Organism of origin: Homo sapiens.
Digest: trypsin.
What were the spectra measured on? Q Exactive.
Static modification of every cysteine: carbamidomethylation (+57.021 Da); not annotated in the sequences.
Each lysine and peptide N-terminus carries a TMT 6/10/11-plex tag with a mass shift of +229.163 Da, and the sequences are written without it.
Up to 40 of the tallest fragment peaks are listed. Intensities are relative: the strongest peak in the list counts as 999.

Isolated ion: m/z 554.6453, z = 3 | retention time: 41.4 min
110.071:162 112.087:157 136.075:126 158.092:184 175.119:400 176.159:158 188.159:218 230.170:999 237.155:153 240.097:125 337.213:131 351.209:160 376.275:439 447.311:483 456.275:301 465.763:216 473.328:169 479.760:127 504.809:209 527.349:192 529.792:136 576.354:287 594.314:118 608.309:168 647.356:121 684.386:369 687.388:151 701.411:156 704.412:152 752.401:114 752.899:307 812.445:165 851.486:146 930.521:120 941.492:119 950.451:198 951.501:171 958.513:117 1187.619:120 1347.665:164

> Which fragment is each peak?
{"376.28": "y1+ +K", "447.31": "y2+ +A", "576.35": "y3+ +E", "704.41": "y4+ +Q", "237.16": "b2++ +SR", "701.41": "b4+ +VE", "351.21": "b4++", "958.51": "b6+ +QE", "479.76": "b6++", "608.31": "b8++ +QE", "687.39": "y4-NH3+", "456.28": "b2-NH3+", "684.39": "b4-NH3+", "812.45": "b5-NH3+", "941.49": "b6-NH3+", "930.52": "a6+", "112.09": "imm. R-NH3", "230.17": "cleaved tag"}

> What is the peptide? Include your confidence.
SRVEQEQEAK, confident, 99%

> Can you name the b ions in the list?
b2, b4, b6 and b8.

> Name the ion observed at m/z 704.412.
The peak at m/z 704.412 belongs to y4+, i.e. the last 4 residues (QEAK), charge 1+.

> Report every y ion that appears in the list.
y1, y2, y3 and y4.

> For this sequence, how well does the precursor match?
Error -0.6 ppm vs. calculated m/z 554.6456.